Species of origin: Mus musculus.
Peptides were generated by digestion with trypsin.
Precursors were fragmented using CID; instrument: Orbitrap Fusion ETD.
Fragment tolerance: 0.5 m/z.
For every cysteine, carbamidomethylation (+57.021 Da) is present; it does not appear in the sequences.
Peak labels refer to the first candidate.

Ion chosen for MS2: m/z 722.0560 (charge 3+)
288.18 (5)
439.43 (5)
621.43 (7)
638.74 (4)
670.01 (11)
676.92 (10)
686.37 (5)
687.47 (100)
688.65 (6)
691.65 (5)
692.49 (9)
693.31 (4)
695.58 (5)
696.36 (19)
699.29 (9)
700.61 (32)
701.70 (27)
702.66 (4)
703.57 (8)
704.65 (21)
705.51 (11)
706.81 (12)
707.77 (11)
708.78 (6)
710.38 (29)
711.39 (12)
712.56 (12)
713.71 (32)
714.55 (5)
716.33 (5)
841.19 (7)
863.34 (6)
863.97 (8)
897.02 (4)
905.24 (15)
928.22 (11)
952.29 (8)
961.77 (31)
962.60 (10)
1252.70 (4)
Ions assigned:
ion	m/z
y16^2	961.77
y15^2	905.24
b16^2	928.22
y11^2	676.92
b6	699.29
y14^2	841.19
b15^2	863.34
precursor-H2O^3	716.33
y3	439.43
Possible peptides:
1. NKLQSQLLSIEKEVDEYK (high)
Modified residues: none; Molecular formula: C95H158N24O33; Monoisotopic mass: 2163.1423 Da; Intensity explained: 19%; Cleavages seen: 7 of 17; Protein: Dynamin-1 (Dnm1, P39053); Position in protein: 298-315; Protein's organism: Mus musculus; Stretches of unproven order: N1-K2, S5-Q6, L8-D15, Y17-K18